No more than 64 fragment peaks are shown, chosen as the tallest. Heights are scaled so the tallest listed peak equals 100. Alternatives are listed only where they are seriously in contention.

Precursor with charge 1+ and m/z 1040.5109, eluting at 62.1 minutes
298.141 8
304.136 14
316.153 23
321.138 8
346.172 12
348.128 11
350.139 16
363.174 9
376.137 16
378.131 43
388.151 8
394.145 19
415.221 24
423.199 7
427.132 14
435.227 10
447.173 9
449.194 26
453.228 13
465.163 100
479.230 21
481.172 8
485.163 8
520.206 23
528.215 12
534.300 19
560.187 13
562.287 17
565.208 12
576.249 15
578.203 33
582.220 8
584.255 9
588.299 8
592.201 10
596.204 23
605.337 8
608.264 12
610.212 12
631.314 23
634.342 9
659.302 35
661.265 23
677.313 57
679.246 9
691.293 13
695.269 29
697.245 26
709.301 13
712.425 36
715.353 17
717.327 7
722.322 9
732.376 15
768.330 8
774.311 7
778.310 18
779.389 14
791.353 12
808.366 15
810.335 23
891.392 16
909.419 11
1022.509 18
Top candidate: DTVVDFMTL (0.70) / VISDFDMTL (0.20)
The fragments do not clearly separate these candidates.
Assigned peaks for the leading candidate: 316.153: b3 | 415.221: b4 | 677.313: b6 | 808.366: b7 | 909.419: b8 | 608.264: y5-H2O | 659.302: b6-H2O | 891.392: b8-H2O | 1022.509: prec-H2O

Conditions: Species: Homo sapiens. Peptides analyzed as is, no protease digest. Acquired on timsTOF SCP.